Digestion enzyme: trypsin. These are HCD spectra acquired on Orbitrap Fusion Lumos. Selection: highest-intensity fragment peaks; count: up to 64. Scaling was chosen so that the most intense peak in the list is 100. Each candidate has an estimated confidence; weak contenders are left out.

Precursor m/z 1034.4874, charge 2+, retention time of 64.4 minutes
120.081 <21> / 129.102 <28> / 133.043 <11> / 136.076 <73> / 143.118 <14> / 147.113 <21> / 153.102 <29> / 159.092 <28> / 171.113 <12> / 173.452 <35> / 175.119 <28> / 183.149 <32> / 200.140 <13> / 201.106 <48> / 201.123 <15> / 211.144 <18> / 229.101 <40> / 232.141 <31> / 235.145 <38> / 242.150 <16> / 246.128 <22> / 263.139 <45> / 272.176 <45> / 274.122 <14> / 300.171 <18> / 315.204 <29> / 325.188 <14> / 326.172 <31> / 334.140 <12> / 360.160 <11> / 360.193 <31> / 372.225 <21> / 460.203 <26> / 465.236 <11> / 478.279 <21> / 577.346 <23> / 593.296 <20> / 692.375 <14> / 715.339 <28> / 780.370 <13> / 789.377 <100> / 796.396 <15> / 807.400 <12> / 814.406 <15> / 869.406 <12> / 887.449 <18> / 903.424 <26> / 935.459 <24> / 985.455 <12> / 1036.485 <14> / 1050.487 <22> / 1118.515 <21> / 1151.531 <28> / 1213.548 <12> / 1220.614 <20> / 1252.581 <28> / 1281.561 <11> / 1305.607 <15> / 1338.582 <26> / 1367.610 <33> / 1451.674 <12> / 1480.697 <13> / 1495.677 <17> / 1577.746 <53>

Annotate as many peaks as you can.
y_1 +R	175.12
y_2 +G	232.14
y_4 +FV	478.28
y_5 +V	577.35
y_6 +D	692.38
y_7 +D	807.40
y_8 +Q	935.46
y_9 +D	1050.49
y_10 +T	1151.53
y_11 +T	1252.58
y_12 +D	1367.61
y_13 +L	1480.70
y_14 +P	1577.75
y_14^2	789.38
y_16^2 +PM	903.42
b_2 +VY	263.14
b_3 +P	360.19
y_14-18^2	780.37
a_2	235.15
int PL-28	183.15
int PM-28	201.11
int PL	211.14
int PM	229.10
int PLD	326.17
immonium F	120.08
immonium Y	136.08

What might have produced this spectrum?
VYPMPLDTTDQDDVFVGR
Chance of being right: 99%

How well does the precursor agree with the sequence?
The calculated m/z equals 1034.4882; accordingly, the error equals -0.8 ppm.

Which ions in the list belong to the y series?
y1, y2, y4, y5, y6, y7, y8, y9, y10, y11, y12, y13, y14 and y16.

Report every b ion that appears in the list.
b2 and b3.

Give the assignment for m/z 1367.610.
Peak at m/z 1367.610, assigned y_12: the last 12 residues (DTTDQDDVFVGR), charge 1+.